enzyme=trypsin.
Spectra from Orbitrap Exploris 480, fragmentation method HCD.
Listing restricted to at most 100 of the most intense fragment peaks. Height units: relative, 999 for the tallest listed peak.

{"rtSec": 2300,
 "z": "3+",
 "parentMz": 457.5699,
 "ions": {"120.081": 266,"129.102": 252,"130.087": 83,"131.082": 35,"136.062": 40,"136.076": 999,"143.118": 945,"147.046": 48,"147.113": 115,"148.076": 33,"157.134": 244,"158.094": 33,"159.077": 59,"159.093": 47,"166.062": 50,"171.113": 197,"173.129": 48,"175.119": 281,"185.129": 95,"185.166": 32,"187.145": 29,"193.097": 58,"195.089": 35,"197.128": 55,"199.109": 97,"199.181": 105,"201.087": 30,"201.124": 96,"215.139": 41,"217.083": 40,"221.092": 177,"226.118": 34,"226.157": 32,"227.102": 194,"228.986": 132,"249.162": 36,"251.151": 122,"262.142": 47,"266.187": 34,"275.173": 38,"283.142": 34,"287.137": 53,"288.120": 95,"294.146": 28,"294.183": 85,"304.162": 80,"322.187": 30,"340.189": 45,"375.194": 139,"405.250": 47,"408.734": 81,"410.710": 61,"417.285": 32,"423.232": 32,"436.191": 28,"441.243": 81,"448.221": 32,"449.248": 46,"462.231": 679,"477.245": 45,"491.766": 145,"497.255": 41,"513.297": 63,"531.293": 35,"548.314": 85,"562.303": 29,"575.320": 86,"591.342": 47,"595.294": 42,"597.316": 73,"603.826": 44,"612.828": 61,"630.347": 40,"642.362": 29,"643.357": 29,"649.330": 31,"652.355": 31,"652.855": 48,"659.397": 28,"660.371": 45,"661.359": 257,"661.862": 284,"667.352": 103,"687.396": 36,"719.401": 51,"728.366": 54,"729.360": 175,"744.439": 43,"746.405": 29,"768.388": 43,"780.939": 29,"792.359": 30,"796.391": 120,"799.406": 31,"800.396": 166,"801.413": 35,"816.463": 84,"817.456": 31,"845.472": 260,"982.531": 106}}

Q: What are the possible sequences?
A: KLYFDEISAER [confident]

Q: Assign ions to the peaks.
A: {"imm(F)": 120.081, "imm(Y)": 136.076, "y1-NH3": 158.094, "y1": 175.119, "y2-NH3": 287.137, "SAE internal": 288.120, "y2": 304.162, "y3": 375.194, "b3": 405.250, "y4": 462.231, "y5": 575.320, "b5-H2O": 649.330, "b5": 667.352, "a6": 768.388, "b6": 796.391}